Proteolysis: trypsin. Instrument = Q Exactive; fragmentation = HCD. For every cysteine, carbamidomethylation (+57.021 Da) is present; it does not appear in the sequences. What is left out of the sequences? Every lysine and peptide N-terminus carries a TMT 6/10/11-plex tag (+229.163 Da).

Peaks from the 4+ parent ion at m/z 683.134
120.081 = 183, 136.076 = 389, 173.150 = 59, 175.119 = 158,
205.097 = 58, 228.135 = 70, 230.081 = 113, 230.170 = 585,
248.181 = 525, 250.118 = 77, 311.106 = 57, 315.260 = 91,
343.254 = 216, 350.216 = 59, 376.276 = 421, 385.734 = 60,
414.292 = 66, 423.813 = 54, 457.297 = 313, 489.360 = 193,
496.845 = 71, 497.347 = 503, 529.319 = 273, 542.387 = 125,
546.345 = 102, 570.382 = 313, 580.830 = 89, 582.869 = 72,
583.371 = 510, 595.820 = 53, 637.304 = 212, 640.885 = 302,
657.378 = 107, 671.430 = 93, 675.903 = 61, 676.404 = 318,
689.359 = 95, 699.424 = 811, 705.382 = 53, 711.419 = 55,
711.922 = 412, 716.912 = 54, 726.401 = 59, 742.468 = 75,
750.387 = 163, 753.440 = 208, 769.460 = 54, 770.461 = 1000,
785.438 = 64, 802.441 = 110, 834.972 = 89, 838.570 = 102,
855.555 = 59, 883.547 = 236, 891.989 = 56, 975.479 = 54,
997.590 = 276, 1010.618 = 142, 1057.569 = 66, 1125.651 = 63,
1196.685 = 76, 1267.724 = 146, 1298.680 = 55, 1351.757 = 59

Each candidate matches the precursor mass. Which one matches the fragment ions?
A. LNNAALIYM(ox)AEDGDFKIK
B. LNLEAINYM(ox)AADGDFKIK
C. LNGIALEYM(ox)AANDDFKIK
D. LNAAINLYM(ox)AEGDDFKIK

Candidate B.

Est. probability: 99%
Ion assignments: 120.081 (Imm-F) | 136.076 (Imm-Y) | 228.135 (int NL) | 230.170 (cleaved tag) | 311.106 (int YM(ox)) | 315.260 (a1) | 343.254 (b1) | 376.276 (y1) | 423.813 (y3^2) | 457.297 (b2) | 489.360 (y2) | 497.347 (y4^2) | 542.387 (a3) | 546.345 (y5-17^2) | 570.382 (b3) | 583.371 (y6^2) | 640.885 (y7^2) | 671.430 (a4) | 676.404 (y8^2) | 699.424 (b4) | 711.922 (y9^2) | 742.468 (a5) | 753.440 (b5-17) | 770.461 (b5) | 785.438 (y10^2) | 855.555 (a6) | 883.547 (b6) | 997.590 (b7)